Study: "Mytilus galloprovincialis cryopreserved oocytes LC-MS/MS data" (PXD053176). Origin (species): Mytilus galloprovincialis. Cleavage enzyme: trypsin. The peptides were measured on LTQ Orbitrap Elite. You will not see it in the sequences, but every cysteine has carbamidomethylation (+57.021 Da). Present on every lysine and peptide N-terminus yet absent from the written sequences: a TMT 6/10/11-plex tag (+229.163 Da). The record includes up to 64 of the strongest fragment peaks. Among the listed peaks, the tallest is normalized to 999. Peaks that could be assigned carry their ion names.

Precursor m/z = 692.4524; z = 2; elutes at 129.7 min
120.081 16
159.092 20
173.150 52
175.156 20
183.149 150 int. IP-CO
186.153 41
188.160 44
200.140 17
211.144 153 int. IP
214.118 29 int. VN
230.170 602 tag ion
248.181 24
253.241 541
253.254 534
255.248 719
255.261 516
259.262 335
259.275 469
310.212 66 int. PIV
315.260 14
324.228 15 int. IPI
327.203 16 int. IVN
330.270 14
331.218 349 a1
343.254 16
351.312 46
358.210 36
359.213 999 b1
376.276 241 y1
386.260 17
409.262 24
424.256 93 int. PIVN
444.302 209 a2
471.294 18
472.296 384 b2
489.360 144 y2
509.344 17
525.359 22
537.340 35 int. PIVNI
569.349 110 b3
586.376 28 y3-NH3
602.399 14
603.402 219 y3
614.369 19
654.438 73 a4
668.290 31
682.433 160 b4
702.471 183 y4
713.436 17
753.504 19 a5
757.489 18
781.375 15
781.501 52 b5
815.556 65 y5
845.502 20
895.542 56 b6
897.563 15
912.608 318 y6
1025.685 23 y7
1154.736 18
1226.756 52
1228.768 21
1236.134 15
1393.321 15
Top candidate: EIPIVNIK
Posterior probability: 0.99
Alternative assignments: -
Chemical formula: C59[13C]8H116N12[15N]2O16; Share of listed intensity explained: 56%; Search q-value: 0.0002; Protein: Small subunit ribosomal protein S11 (MGAL_10B001974, A0A8B6DJG5); Precursor neutral mass: 1382.890 Da; Stretches of unproven order: none